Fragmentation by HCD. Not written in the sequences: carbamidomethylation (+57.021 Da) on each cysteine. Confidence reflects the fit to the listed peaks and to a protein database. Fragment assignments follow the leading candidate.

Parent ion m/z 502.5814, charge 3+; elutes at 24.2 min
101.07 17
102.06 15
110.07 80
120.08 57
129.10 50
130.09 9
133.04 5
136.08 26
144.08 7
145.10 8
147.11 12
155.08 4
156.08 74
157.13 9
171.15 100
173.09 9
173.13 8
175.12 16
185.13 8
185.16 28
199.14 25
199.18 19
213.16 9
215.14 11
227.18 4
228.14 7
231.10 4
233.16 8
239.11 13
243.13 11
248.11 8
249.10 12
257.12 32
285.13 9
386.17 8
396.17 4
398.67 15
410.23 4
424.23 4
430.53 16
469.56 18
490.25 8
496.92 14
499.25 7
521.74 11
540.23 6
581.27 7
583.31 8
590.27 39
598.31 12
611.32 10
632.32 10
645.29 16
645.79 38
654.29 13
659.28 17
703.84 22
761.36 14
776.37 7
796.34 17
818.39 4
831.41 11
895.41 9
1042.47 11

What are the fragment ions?
mz,ion
156.08,y1
257.12,y2
386.17,y3
499.25,y4
659.28,y5
796.34,y6
398.67,y6²⁺
895.41,y7
1042.47,y8
521.74,y8²⁺
590.27,y9²⁺
654.29,y10²⁺
703.84,y11²⁺
469.56,y11³⁺
199.14,b2
611.32,b5
424.23,b7²⁺
239.11,y2-H2O
581.27,y9-H2O²⁺
645.29,y10-H2O²⁺
645.79,y10-NH3²⁺
171.15,a2
215.14,int. IE-CO
228.14,int. VQ
231.10,int. ET
243.13,int. IE
285.13,int. HF
540.23,int. HCIE
101.07,imm(Q)
102.06,imm(E)
110.07,imm(H)
120.08,imm(F)
133.04,imm(C(cam))

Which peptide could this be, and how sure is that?
VVQHFVHCIETH (prob. 99%)